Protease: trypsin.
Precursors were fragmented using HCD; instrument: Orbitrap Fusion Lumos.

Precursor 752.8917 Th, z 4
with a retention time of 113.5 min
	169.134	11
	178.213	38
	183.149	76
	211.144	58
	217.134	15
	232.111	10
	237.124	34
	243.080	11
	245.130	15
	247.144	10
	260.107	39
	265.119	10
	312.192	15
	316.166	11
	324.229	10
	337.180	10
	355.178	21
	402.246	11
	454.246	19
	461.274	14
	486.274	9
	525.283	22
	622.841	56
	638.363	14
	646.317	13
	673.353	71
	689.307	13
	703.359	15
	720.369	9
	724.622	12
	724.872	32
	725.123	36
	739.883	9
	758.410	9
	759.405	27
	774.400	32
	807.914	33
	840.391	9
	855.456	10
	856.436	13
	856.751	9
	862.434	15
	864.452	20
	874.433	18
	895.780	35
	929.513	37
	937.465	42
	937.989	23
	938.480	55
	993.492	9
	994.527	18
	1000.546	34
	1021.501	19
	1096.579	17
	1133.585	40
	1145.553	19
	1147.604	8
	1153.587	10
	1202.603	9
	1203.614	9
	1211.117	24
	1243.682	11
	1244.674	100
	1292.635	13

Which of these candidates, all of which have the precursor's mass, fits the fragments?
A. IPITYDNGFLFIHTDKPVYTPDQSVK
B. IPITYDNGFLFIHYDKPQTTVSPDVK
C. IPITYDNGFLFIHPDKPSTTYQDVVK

A fits best. Matched b and y ion counts: 20 for A, 14 for B and 14 for C.

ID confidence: very high, 99%
Fragment matches: 183.149 is a2, 211.144 is b2, 237.124 is int TY-CO, 265.119 is int TY, 312.192 is int PIT, 324.229 is b3, 337.180 is y6 2+, 461.274 is y4, 673.353 is y6, 724.622 is y25 4+, 724.872 is y25 4+ 13C, 725.123 is y25 4+ 13C2, 774.400 is y7, 807.914 is y14 2+, 855.456 is y15-H2O 2+, 864.452 is y15 2+, 874.433 is b8, 895.780 is y23 3+, 937.465 is y8, 937.989 is y16 2+, 938.480 is b16 2+, 994.527 is y17 2+, 1021.501 is b9, 1096.579 is y19 2+, 1133.585 is y10, 1153.587 is y20 2+, 1202.603 is y21-NH3 2+, 1211.117 is y21 2+, 1243.682 is y11-H2O, 1292.635 is y22 2+